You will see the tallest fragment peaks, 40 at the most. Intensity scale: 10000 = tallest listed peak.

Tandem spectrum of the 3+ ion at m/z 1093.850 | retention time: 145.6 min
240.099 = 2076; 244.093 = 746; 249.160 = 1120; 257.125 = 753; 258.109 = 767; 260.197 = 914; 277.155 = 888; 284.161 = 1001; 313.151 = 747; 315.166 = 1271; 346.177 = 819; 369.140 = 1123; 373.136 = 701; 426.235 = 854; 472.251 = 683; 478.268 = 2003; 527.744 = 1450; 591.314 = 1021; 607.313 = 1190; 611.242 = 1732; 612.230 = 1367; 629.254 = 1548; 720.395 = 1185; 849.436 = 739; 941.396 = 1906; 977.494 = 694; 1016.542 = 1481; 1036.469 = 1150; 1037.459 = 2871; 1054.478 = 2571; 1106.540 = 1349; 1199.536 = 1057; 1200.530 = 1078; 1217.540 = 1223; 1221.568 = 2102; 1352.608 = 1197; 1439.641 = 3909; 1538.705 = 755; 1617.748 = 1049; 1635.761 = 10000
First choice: QQEQDPTNLYISNLPVSMDEQELESMLK 99%
Theoretical neutral mass: 3278.5323 Da | Explained intensity: 91% | Bond coverage: 17 of 27 | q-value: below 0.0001 | From protein: RNA binding motif, single stranded interacting protein 2a (LOC127371440, A0A8C4ERT1) | Protein's organism: Dicentrarchus labrax | Neutral mass: 3278.528 Da
Fragment assignments:
| m/z | ion |
|---|---|
| 240.099 | b2-NH3 |
| 244.093 | internal QD |
| 249.160 | internal LY-CO |
| 257.125 | b2 |
| 258.109 | internal QE |
| 260.197 | y2 |
| 277.155 | internal LY |
| 284.161 | internal PVS |
| 313.151 | internal PTN |
| 315.166 | internal ISN |
| 369.140 | b3-NH3 |
| 373.136 | internal EQD |
| 426.235 | internal PTNL |
| 478.268 | y4 |
| 607.313 | y5 |
| 611.242 | b5-H2O |
| 612.230 | b5-NH3 |
| 629.254 | b5 |
| 720.395 | y6 |
| 849.436 | y7 |
| 941.396 | b8 |
| 977.494 | y8 |
| 1036.469 | b9-H2O |
| 1037.459 | b9-NH3 |
| 1054.478 | b9 |
| 1106.540 | y9 |
| 1199.536 | b10-H2O |
| 1200.530 | b10-H2O M+1 |
| 1217.540 | b10 |
| 1221.568 | y10 |
| 1352.608 | y11 |
| 1439.641 | y12 |
| 1538.705 | y13 |
| 1617.748 | y14-H2O |
| 1635.761 | y14 |

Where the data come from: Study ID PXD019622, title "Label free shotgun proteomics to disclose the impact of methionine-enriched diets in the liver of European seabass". The sample was taken from Dicentrarchus labrax. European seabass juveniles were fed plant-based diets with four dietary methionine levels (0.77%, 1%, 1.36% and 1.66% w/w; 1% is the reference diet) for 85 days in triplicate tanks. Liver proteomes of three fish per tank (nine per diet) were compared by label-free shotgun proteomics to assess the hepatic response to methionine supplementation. Conditions of this sample: material: liver; time: 85 days of feeding. The peptides come from proteins digested with trypsin. Spectra from Q Exactive.